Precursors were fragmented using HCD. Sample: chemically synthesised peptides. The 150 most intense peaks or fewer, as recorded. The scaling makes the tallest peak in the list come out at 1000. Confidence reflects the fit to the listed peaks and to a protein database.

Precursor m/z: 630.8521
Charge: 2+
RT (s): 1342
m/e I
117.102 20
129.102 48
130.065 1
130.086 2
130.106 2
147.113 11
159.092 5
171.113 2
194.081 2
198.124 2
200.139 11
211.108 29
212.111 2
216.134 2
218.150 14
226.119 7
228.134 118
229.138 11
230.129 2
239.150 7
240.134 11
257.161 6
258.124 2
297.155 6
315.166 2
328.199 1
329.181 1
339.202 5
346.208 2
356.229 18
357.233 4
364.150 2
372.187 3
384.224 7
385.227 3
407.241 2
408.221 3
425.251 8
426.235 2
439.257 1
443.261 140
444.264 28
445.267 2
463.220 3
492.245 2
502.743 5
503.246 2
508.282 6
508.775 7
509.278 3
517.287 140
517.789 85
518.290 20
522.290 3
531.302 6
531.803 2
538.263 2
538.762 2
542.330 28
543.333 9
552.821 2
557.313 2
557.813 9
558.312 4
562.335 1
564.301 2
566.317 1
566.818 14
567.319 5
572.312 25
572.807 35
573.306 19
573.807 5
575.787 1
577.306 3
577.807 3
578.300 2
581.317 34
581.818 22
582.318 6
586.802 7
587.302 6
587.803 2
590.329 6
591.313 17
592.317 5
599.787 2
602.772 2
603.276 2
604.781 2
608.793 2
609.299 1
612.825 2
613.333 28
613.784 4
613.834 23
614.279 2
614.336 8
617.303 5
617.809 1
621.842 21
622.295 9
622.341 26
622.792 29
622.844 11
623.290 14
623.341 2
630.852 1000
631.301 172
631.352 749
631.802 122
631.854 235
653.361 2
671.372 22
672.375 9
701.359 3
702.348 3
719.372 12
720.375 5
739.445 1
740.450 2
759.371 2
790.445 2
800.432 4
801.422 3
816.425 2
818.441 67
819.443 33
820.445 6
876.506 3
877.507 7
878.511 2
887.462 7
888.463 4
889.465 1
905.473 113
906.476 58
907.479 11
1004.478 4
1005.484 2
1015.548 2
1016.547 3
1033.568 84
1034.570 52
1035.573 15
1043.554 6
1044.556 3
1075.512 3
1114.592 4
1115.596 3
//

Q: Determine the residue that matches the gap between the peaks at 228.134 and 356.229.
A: Spacing 128.095 -> lysine (K), residue mass 128.095.

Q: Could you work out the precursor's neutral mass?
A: It is 1259.690 Da, since (m/z − 1.00728) × 2 gives that value.

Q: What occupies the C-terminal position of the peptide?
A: Residue: lysine (K).

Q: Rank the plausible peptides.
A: VQKSFEVPQAK
Confidence: 99%

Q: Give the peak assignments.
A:
129.102: y1-H2O
130.086: y1-NH3
130.106: y1-H2O isotope
147.113: y1
198.124: internal-PQ-CO
200.139: a2
211.108: b2-NH3
212.111: b2-NH3 isotope
216.134: internal-KS
218.150: y2
226.119: internal-PQ
228.134: b2
229.138: b2 isotope
257.161: internal-QK
297.155: internal-PQA
328.199: y3-H2O
329.181: y3-NH3
339.202: b3-NH3
346.208: y3
356.229: b3
357.233: b3 isotope
364.150: internal-SFE
425.251: b4-H2O
426.235: b4-NH3
443.261: b4
444.264: b4 isotope
445.267: b4 2nd isotope
463.220: internal-SFEV
492.245: internal-KSFE
508.282: y9-H2O^2+
508.775: y9-NH3^2+
509.278: y9-NH3^2+ isotope
517.287: y9^2+
517.789: y9^2+ isotope
518.290: y9^2+ 2nd isotope
542.330: y5
543.333: y5 isotope
562.335: a5
572.807: y10-NH3^2+
573.306: y10-NH3^2+ isotope
573.807: y10-NH3^2+ 2nd isotope
581.317: y10^2+
581.818: y10^2+ isotope
582.318: y10^2+ 2nd isotope
590.329: b5
621.842: prec-H2O^2+
622.341: prec-NH3^2+
622.844: prec-NH3^2+ isotope
623.341: prec-NH3^2+ 2nd isotope
630.852: prec^2+
631.352: prec^2+ isotope
631.854: prec^2+ 2nd isotope
653.361: y6-H2O
671.372: y6
672.375: y6 isotope
701.359: b6-H2O
702.348: b6-NH3
719.372: b6
720.375: b6 isotope
790.445: a7
800.432: b7-H2O
818.441: b7
819.443: b7 isotope
820.445: b7 2nd isotope
887.462: y8-H2O
888.463: y8-H2O isotope
889.465: y8-H2O 2nd isotope
905.473: y8
906.476: y8 isotope
907.479: y8 2nd isotope
1015.548: y9-H2O
1016.547: y9-NH3
1033.568: y9
1034.570: y9 isotope
1035.573: y9 2nd isotope
1043.554: b9
1044.556: b9 isotope
1114.592: b10
1115.596: b10 isotope